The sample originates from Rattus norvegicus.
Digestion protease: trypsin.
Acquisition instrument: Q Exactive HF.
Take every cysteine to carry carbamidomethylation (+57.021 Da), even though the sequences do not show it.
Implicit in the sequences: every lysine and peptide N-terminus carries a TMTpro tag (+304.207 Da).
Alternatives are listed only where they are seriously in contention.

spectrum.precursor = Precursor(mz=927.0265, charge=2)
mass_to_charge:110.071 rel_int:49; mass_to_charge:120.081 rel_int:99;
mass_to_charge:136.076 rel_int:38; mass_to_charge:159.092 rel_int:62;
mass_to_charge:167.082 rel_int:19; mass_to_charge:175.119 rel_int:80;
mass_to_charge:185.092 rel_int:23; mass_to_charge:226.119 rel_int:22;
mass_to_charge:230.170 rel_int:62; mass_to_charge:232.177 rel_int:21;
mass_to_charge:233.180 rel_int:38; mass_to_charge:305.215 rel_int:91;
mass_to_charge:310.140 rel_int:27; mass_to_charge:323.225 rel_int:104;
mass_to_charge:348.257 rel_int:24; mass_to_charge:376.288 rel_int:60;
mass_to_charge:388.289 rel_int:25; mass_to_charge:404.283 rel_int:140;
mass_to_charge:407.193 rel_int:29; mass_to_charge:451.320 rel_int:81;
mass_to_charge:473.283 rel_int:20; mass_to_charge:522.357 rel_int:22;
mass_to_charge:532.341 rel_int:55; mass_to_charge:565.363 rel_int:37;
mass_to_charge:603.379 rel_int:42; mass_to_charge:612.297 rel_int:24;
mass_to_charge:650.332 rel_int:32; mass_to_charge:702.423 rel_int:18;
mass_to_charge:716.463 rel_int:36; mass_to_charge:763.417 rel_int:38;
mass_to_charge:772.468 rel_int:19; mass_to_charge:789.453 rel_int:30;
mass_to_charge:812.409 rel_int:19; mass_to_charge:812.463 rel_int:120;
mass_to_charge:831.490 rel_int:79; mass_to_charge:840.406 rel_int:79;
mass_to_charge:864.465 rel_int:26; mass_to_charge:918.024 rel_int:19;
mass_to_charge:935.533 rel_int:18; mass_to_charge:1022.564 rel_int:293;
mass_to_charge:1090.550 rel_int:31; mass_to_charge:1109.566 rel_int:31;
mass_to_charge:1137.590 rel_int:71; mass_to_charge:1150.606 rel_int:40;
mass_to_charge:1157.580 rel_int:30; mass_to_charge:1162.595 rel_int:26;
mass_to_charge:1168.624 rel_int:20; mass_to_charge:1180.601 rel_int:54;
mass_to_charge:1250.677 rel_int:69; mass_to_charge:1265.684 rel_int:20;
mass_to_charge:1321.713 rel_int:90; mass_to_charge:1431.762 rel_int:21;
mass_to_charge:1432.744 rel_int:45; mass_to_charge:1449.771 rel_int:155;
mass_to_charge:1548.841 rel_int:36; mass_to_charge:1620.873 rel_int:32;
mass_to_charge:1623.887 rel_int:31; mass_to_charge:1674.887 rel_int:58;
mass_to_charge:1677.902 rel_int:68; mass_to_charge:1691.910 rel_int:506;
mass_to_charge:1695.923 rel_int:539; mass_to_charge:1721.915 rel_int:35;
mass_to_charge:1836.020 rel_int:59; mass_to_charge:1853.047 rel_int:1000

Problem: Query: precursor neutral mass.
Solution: 1852.038 Da, found by subtracting 1.00728 from the m/z and multiplying the difference by 2.

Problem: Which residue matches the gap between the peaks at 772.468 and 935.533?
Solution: Gap: 163.065 | Match: tyrosine (Y) | Residue mass: 163.063

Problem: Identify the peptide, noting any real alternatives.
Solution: VQALDSYSVANLIR
Probability correct: 0.99

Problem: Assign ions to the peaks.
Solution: 136.076 imm. Y; 175.119 y1; 305.215 whole tag; 376.288 a1; 404.283 b1; 532.341 b2; 603.379 b3; 716.463 b4; 772.468 y7; 831.490 b5; 918.024 precursor-H2O^2+; 935.533 y8; 1022.564 y9; 1137.590 y10; 1150.606 b8-H2O; 1168.624 b8; 1250.677 y11; 1321.713 y12; 1431.762 y13-H2O; 1432.744 y13-NH3; 1449.771 y13; 1853.047 precursor

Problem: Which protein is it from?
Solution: NADPH-dependent diflavin oxidoreductase 1 (Ndor1, D4ABT4), residues 37 to 50.

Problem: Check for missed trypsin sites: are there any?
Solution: None present.